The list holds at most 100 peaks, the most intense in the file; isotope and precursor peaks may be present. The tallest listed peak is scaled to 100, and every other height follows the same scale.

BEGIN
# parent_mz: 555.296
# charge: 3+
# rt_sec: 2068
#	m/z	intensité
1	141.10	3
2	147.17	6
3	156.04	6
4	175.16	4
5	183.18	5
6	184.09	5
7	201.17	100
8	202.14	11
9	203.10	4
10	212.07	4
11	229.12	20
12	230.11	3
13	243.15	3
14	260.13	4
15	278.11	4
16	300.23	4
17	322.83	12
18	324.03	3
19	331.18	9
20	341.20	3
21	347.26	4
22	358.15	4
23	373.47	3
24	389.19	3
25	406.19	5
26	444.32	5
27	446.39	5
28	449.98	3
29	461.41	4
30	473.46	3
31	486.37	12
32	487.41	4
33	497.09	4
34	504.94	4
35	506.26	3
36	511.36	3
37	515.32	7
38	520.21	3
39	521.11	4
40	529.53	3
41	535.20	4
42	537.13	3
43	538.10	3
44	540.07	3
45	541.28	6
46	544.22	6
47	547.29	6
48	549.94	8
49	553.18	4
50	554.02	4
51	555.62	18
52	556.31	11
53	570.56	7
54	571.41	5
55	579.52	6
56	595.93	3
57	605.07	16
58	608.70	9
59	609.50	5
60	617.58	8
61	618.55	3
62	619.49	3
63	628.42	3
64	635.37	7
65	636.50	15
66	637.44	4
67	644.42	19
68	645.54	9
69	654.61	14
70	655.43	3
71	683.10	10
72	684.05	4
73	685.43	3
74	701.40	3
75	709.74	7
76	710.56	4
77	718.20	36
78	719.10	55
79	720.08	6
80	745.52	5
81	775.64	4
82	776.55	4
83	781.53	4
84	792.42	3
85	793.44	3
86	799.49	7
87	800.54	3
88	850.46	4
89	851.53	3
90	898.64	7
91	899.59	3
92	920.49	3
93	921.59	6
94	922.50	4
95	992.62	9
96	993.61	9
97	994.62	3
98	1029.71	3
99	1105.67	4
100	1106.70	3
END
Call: DIAMQIAASKPEYVK
Reliability: almost certain
Modified residues: none
Formula: C74H122N18O23S
Monoisotopic mass: 1662.8651 Da
Cleavages seen: 9 of 14
Source protein: Elongation factor Ts (tsf, B8I6D3)
Species: Ruminiclostridium cellulolyticum
Stretches of unproven order: D1-I2, S9-K10, P11-V14
Interpreted peaks: 201.17 -> a(2)+ | 718.20 -> y(13)++ | 229.12 -> b(2)+ | 644.42 -> a(6)+ | 683.10 -> y(12)++ | 992.62 -> y(9)+ | 608.70 -> y(11)-H2O++ or y(11)-NH3++ | 617.58 -> y(11)++ | 635.37 -> y(5)+ | 921.59 -> y(8)+ | 147.17 -> y(1)+ | 850.46 -> y(7)+ | 922.50 -> y(8)+ iso1 | 1105.67 -> y(10)+ | 300.23 -> b(3)+ | 1029.71 -> b(10)+ | 1106.70 -> y(10)+ iso1 | 851.53 -> y(7)+ iso1

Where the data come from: The sample: organism: Ruminiclostridium cellulolyticum + Desulfovibrio vulgaris + Methanospirillum hungatei + Methanosaeta concilii; strain: H10 + Hildenborough + JF-1 + GP6; material: cells (quad-culture cell pellet); medium: modified VM medium with 10 g/L cellulose. Protease: trypsin. Which instrument and fragmentation? LTQ Orbitrap Elite and HCD. MS2 resolution: low (0.5 m/z tolerance).